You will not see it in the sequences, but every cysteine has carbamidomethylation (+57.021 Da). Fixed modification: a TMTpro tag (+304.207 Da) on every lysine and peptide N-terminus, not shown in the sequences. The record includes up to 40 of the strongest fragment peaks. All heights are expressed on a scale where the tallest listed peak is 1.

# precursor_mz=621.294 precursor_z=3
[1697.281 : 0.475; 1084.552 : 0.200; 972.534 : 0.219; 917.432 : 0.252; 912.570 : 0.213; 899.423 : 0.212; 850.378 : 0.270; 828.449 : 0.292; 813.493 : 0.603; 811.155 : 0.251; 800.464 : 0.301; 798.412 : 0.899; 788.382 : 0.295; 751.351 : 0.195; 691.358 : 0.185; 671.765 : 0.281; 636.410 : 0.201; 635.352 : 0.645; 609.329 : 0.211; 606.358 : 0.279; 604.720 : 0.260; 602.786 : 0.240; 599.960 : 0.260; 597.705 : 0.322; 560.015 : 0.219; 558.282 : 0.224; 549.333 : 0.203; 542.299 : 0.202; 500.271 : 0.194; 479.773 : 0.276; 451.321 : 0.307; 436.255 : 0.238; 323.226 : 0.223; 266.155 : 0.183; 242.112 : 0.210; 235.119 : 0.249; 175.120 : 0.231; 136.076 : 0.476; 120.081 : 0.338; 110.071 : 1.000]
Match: WSGYM[Oxidation]EGAVEAGER, very likely
Molecular formula: C74[13C]7H121N19[15N]2O27S
Theoretical neutral mass: 1860.8637 Da
Cleavages seen: 5 of 13
Precursor neutral mass: 1860.860 Da
Peak labels:
b4 798.412
b3 635.352
Y immonium 136.076
y8 788.382
p-64^3 599.960
y9 917.432
y1 175.120
y9-18 899.423

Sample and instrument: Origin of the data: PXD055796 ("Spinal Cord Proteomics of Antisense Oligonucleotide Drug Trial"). Sample source (organism): Homo sapiens. Conditions of this sample: run type: fraction series; material: spinal cord tissue; extract: high-pH reversed-phase peptide fraction; fraction: 60. Peptides were generated by digestion with trypsin. Spectra were recorded on Orbitrap Astral using HCD fragmentation.